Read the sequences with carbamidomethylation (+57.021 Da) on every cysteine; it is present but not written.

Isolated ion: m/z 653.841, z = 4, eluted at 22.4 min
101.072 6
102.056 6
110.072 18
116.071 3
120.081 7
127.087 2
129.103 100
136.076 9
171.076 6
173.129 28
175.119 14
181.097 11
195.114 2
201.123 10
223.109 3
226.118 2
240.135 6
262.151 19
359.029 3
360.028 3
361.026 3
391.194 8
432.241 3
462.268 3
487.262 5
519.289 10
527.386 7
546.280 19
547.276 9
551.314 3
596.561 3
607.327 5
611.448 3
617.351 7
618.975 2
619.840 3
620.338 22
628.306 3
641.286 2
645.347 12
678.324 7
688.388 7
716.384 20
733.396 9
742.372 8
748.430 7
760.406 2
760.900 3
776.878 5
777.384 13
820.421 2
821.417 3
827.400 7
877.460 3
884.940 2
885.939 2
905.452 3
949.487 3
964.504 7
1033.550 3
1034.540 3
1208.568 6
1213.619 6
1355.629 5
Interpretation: RFQNVAKEGVKFDESEKTKESR
Estimated probability: 0.99
Not ruled out: none
Molecular formula: C112H182N34O38
Cleavages seen: 17 of 21
Source protein: Endoplasmin (HSP90B1, P14625)
Protein's organism: Homo sapiens
Order not fixed by the main ion series: R1-Q3, G9-V10, S15-E16
Peaks accounted for: immonium Q 101.072 | immonium E 102.056 | immonium F 120.081 | y1 175.119 | y2 262.151 | y3 391.194 | b3 432.241 | b8²⁺ 487.262 | y4 519.289 | b4 546.280 | y9²⁺ 547.276 | a5 617.351 | y5 620.338 | b5 645.347 | y11²⁺ 678.324 | a6 688.388 | b6 716.384 | y12²⁺ 742.372 | y6 748.430 | b13²⁺ 760.406 | y14²⁺ 820.421 | y15²⁺ 884.940 | y8 964.504 | y10 1208.568 | y11 1355.629

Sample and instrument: organism=Homo sapiens. Experimental condition: material: peripheral blood mononuclear cells; treatment: inflammatory stimulation; extract: cytoplasmic protein fraction; method: Q Exactive, shotgun LC-MS/MS. The digestion used trypsin. Dissociation method: HCD.